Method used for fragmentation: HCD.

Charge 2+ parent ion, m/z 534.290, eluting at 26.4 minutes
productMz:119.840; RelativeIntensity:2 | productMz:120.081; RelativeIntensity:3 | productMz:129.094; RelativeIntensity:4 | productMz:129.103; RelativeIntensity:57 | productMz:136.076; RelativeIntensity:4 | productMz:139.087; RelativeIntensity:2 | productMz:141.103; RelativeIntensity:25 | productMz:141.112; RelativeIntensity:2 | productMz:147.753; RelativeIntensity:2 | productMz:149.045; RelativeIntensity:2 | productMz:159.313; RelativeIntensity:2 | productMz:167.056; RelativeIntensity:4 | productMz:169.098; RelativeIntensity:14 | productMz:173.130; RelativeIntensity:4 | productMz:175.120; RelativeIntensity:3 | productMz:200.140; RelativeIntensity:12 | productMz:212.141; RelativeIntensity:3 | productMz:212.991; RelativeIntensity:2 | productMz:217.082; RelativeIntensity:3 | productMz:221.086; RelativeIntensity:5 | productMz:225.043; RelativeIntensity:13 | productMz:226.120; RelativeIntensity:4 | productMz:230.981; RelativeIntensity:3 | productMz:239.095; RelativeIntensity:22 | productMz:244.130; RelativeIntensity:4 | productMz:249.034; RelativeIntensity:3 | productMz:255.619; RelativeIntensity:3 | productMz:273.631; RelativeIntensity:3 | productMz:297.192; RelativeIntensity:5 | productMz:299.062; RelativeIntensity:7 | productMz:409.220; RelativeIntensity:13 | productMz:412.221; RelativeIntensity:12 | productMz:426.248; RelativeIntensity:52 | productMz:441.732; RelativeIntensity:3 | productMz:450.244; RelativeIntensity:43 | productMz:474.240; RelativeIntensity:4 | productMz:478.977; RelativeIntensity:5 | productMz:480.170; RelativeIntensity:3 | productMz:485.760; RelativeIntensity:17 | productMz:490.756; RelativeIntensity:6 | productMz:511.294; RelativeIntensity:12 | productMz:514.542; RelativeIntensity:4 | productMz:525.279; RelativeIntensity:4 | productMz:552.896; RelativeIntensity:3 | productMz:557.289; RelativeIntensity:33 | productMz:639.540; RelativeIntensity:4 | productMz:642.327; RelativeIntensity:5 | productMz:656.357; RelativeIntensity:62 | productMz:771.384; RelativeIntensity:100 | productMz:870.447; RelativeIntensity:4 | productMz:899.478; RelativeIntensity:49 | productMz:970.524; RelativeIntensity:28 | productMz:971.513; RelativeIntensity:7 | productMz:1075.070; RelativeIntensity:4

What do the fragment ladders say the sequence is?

The precursor at m/z 534.290, charge 2+, has a neutral mass of 1066.565 Da.

In the y series, reading runs from the C-terminus and begins at water plus a proton (19.018):
y1 175.120: +156.102 = R
y 426.248: +251.128 = unidentified residues
y 557.289: +131.041 = M
y 656.357: +99.068 = V
y 771.384: +115.027 = D
y 899.478: +128.094 = K
y 970.524: +71.046 = A
Mass difference, last y ion to MH+: 97.05 = P

b series, N-terminal end first, starting from the mass of a proton (1.007):
b2 169.098: +168.091 = maybe A + P; order not shown
b3 297.192: +128.094 = K
b4 412.221: +115.029 = D
b5 511.294: +99.073 = V
b6 642.327: +131.033 = M

Result: PAKDVM<251.128>R, incomplete where a mass is shown.

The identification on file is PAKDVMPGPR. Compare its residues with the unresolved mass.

251.128 Da is PGP, whose residues add up to 251.127.
Calculated mass 1066.559 Da; observed 1066.565 Da.

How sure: 99%
Fragment matches:
- a2, 141.103
- b2, 169.098
- y1, 175.120
- internal AK, 200.140
- internal KD, 244.130
- b3, 297.192
- y4-NH3, 409.220
- b4, 412.221
- y4, 426.248
- y8-NH3(2+), 441.732
- y8(2+), 450.244
- internal KDVM, 474.240
- y9(2+), 485.760
- b5, 511.294
- prec-H2O(2+), 525.279
- y5, 557.289
- b6, 642.327
- y6, 656.357
- y7, 771.384
- y8, 899.478
- y9, 970.524